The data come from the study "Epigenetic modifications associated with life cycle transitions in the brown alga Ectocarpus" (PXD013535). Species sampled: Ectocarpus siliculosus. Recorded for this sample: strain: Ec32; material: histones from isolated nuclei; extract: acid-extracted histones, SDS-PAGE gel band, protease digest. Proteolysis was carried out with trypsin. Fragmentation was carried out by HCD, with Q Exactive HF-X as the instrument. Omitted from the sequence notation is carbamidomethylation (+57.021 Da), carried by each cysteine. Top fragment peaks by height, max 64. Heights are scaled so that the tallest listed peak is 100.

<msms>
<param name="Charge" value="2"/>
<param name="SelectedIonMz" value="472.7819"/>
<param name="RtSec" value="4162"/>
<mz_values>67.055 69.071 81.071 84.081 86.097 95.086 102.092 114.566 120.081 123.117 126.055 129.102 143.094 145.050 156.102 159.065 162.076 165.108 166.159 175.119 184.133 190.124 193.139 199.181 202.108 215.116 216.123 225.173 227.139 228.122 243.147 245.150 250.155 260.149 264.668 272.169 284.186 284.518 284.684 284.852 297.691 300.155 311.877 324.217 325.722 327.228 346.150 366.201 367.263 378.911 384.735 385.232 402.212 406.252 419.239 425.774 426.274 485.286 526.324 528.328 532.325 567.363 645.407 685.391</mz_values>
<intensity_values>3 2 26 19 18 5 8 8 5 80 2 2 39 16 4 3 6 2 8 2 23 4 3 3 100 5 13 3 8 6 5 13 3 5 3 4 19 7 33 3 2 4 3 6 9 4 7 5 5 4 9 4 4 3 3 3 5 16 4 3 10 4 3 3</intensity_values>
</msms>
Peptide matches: {"AN(deam)LIIFPR": "70%"}
Identified fragments:
86.097 → immonium L/I
532.325 → y4+
120.081 → immonium F
272.169 → y2+
300.155 → b3+
526.324 → b5+
402.212 → y3-NH3+
645.407 → y5+
419.239 → y3+
175.119 → y1+